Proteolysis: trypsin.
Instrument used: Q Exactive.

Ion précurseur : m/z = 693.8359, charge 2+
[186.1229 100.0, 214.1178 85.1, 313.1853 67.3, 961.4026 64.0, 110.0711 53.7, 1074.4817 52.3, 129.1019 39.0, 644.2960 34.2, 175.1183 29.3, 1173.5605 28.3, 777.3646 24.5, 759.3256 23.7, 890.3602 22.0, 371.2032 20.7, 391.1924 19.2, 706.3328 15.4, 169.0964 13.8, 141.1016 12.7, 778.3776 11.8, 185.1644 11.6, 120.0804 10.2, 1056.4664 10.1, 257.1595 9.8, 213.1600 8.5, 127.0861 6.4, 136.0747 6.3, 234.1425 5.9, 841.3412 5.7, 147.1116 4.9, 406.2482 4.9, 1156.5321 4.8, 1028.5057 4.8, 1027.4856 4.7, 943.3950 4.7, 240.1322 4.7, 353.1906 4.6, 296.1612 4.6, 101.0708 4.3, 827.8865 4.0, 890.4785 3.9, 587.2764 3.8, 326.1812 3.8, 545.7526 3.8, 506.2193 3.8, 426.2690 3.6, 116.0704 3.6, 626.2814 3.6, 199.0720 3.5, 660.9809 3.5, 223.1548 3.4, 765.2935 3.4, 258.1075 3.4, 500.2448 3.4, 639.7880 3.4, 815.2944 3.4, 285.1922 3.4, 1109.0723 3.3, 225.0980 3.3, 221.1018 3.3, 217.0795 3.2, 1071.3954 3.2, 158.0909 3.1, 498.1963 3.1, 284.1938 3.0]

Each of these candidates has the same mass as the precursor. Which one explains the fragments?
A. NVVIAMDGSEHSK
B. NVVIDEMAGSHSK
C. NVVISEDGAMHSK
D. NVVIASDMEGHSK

NVVIAMDGSEHSK, labeled A. Matched b and y ions by option: 14 for A, 10 for B, 10 for C and 11 for D.

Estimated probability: 99%
Labelled peaks: {"147.1116": "y1", "234.1425": "y2", "371.2032": "y3", "500.2448": "y4", "587.2764": "y5", "644.2960": "y6", "759.3256": "y7", "890.3602": "y8", "961.4026": "y9", "1074.4817": "y10", "1173.5605": "y11", "214.1178": "b2", "313.1853": "b3", "426.2690": "b4", "129.1019": "y1-H2O", "353.1906": "y3-H2O", "626.2814": "y6-H2O", "943.3950": "y9-H2O", "1056.4664": "y10-H2O", "1156.5321": "y11-NH3", "296.1612": "b3-NH3", "186.1229": "a2", "285.1922": "a3", "185.1644": "internal VI-CO", "199.0720": "internal SE-H2O", "213.1600": "internal VI", "217.0795": "internal SE", "225.0980": "internal HS", "284.1938": "internal VIA", "110.0711": "immonium H"}